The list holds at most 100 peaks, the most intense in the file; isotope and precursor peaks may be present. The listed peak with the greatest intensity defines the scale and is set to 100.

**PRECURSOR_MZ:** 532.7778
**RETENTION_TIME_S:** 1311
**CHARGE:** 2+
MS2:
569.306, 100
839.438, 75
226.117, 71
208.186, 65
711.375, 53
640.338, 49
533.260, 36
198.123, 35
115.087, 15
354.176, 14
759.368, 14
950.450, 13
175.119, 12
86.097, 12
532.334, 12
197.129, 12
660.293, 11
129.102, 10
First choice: PQQAAPAPER (confident, 99%)
Mods: none
Elemental formula: C45H73N15O15
Calculated monoisotopic mass: 1063.5411 Da
Bonds covered: 5 of 9
Observed mass: 1063.541 Da
Order not fixed by the main ion series: P1-Q2, P6-E9
Marked peaks:
175.119	y1
569.306	y5
640.338	y6
711.375	y7
839.438	y8
226.117	b2
354.176	b3
198.123	a2

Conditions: Derived from Amycolatopsis mediterranei S699. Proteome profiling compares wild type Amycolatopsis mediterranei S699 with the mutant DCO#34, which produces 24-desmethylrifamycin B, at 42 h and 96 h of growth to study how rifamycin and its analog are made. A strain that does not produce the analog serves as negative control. Experimental condition: material: cells. Cleaved with trypsin. The instrument in this experiment was Q Exactive.